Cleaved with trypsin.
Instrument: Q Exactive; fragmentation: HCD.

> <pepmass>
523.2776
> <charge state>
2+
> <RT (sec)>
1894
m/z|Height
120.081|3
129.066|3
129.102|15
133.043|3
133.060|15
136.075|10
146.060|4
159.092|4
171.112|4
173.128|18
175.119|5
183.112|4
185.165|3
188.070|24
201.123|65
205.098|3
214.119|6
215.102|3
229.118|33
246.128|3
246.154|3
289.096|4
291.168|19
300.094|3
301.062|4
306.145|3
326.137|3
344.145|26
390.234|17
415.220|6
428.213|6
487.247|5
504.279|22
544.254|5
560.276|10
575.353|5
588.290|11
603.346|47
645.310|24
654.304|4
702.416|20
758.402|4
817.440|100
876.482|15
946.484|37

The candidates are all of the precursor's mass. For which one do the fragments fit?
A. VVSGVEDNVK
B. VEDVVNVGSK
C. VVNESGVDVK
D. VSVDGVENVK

The answer is B. Count the b and y ions that match: 1 for A, 9 for B, 1 for C and 1 for D.

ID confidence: 0.99
Annotated peaks: {"y_1-H2O": 129.102, "a_2": 201.123, "internal VN": 214.119, "internal DV": 215.102, "b_2": 229.118, "y_3": 291.168, "b_3-H2O": 326.137, "b_3": 344.145, "y_4": 390.234, "internal DVVN": 428.213, "y_5-NH3": 487.247, "y_5": 504.279, "y_6": 603.346, "y_7": 702.416, "y_8": 817.440, "y_9": 946.484}